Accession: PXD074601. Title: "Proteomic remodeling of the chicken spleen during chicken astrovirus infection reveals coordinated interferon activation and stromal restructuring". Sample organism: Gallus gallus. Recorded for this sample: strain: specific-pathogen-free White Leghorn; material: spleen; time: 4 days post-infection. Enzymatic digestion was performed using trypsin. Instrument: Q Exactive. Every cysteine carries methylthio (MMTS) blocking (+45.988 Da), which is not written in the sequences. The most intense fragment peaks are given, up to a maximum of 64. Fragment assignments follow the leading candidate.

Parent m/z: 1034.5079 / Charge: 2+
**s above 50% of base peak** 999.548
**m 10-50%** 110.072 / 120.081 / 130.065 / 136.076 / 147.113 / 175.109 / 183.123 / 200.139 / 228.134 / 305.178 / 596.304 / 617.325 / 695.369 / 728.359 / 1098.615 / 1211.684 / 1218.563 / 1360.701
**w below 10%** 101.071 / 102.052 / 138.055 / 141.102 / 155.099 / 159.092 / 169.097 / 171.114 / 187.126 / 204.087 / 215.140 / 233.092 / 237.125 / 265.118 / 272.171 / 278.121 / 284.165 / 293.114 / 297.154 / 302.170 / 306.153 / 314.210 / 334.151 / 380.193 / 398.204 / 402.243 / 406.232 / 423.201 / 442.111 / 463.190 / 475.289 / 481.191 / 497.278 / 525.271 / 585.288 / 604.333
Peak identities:
m/z 136.076: immonium Y
m/z 141.102: PA-CO internal
m/z 147.113: y1+
m/z 169.097: PA internal
m/z 171.114: AV internal
m/z 200.139: a2+
m/z 228.134: b2+
m/z 237.125: TY-CO internal
m/z 265.118: TY internal
m/z 293.114: YE internal
m/z 297.154: b3-H2O+
m/z 302.170: LST internal
m/z 305.178: y3+
m/z 398.204: b4-H2O+
m/z 442.111: YEC internal
m/z 475.289: y5+
m/z 481.191: STYE internal
m/z 525.271: PANIE internal
m/z 596.304: PANIEA internal
m/z 604.333: y6+
m/z 999.548: y10+
m/z 1098.615: y11+
m/z 1211.684: y12+
m/z 1360.701: y13+
Putative IDs:
1. NLSTYECIVPANIEAVSAK, probability 0.99
Mods: only the fixed ones
Elemental formula: C89H146N22O30S2
Error: -0.2 ppm
Matched intensity: 59%
Backbone bonds with an ion: 9 of 18
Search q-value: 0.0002
Precursor neutral mass: 2067.001 Da
Order taken from the database: N1-L2, S3-E6, P10-I13, A15-V16, S17-A18